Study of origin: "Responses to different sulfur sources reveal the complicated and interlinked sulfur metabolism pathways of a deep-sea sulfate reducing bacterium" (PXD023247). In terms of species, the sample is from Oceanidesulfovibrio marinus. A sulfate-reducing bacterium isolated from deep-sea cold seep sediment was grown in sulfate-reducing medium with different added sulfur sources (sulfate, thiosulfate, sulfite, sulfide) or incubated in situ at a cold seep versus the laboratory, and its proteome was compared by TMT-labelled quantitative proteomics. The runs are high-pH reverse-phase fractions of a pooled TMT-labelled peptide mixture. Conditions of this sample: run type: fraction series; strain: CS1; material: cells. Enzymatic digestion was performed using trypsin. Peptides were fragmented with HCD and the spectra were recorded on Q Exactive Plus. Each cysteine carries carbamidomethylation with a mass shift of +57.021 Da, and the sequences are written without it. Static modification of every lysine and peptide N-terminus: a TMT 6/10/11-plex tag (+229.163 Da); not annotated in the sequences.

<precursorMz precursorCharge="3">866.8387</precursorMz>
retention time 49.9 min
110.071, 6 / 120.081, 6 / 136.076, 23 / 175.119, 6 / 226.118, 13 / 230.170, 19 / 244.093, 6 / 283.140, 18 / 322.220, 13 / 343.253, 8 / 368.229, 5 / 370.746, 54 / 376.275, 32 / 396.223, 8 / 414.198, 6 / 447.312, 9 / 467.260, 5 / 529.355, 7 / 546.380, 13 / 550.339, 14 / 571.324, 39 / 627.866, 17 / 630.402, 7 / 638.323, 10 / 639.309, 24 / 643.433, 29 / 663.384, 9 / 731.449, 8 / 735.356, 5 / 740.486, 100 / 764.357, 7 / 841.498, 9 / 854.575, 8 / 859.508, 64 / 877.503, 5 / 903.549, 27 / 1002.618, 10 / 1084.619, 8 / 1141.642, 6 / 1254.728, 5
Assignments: 136.076 (imm. Y), 226.118 (QP internal), 230.170 (intact tag), 244.093 (AGD internal), 283.140 (PQG internal), 322.220 (y4++), 343.253 (b1), 370.746 (y5++), 376.275 (y1), 396.223 (PQGL internal), 467.260 (PQGLA internal), 529.355 (b3), 546.380 (y3), 630.402 (b4), 643.433 (y4), 731.449 (b5), 740.486 (y5), 841.498 (b6-H2O), 859.508 (b6), 903.549 (y6), 1002.618 (y7), 1084.619 (b8), 1141.642 (b9), 1254.728 (b10)
Candidate: LSVTTQPQGLAGDVVYPPGIK
Match confidence: 0.99
Close rivals: none
Theoretical neutral mass: 2597.4834 Da
Matched intensity: 74%
Bond coverage: 14 of 20
Precursor neutral mass: 2597.494 Da
Residues whose order the peaks leave open: S2-V3, P7-Q8, A11-V14, G19-I20